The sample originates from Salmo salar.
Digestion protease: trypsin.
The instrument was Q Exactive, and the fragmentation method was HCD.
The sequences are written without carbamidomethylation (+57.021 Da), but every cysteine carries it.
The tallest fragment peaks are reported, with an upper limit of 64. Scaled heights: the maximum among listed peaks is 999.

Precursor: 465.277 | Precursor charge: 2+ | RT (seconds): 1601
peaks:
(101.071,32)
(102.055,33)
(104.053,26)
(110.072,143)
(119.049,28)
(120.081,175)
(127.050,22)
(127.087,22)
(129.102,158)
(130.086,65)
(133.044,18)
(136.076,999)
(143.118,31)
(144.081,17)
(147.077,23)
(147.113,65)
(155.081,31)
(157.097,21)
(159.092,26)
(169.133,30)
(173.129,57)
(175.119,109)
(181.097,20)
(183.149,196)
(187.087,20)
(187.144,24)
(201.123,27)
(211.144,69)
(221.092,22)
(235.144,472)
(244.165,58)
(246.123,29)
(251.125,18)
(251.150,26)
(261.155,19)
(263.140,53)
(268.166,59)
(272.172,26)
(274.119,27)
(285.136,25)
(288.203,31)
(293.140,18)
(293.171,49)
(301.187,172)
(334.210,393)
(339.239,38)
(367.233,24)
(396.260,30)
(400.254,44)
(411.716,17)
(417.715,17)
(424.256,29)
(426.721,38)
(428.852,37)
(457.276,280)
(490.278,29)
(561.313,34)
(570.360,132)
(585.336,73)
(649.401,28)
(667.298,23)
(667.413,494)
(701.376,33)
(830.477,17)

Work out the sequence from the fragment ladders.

At charge 2+, a precursor m/z of 465.277 gives a neutral mass of 928.539 Da.

For the y series, read from the C-terminus and start from water plus a proton (19.018):
y1 147.113: +128.095 = K
y2 244.165: +97.052 = P
y3 301.187: +57.022 = G
y4 400.254: +99.067 = V
y5 457.276: +57.022 = G
y6 570.360: +113.084 = L/I
y7 667.413: +97.053 = P
y8 830.477: +163.064 = Y
MH+ minus the last y ion: 99.07 = V

The peptide comes out as VYPIGVGPK, calculated mass 928.538 Da. These steps cannot tell L from I.

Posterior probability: 0.99
Assignments: 147.113 = y1 +K, 244.165 = y2 +P, 301.187 = y3 +G, 400.254 = y4 +V, 457.276 = y5 +G, 570.360 = y6 +I, 667.413 = y7 +P, 334.210 = y7^2, 830.477 = y8 +Y, 263.140 = b2 +VY, 129.102 = y1-18, 130.086 = y1-17, 235.144 = a2, 127.087 = internal-GP-28, 155.081 = internal-GP, 157.097 = internal-GV, 183.149 = internal-PI-28, 211.144 = internal-PI, 268.166 = internal-PIG, 367.233 = internal-PIGV, 424.256 = internal-PIGVG, 136.076 = Y immonium